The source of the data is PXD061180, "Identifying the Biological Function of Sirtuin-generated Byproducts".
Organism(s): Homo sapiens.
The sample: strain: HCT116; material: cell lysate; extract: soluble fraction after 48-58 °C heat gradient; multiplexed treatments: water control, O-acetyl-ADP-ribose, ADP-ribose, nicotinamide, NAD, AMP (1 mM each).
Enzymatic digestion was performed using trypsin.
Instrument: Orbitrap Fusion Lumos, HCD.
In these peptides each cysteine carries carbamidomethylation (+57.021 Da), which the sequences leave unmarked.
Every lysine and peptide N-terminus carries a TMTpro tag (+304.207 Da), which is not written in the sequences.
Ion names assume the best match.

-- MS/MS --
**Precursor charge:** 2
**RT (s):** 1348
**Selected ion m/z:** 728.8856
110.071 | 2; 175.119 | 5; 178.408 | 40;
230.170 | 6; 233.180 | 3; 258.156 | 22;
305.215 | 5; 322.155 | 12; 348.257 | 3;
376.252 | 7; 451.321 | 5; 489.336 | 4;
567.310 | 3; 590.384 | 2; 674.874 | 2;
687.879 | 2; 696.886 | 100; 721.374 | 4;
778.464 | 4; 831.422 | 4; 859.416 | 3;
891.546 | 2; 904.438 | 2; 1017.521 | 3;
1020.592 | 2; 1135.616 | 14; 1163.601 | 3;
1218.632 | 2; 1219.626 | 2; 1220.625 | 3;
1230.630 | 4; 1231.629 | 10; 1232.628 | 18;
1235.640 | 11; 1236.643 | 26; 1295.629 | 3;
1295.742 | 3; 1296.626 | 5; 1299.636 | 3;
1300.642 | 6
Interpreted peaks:
y(1)	175.12
y(2)	322.16
b(1)	376.25
b(2)	489.34
b(3)	590.38
b(5)	778.46
b(6)	891.55
b(7)	1020.59
b(8)	1135.62
y(2)-CH4SO	258.16
y(8)-CH4SO	904.44
y(9)-CH4SO	1017.52
a(1)	348.26
parent-CH4SO(2+)	696.89
tag ion	305.22
Likeliest peptide: ALTTSLEDM(+15.99)R
P(correct): 99%
Modifications: oxidation on M9 | Calculated mass: 1455.7564 Da | Precursor mass error: +0.2 ppm | Bonds covered: 8 of 9 | Source protein: C-1-tetrahydrofolate synthase, cytoplasmic (MTHFD1, P11586) | Residues: 574-583 | Specificity: one end was not made by the enzyme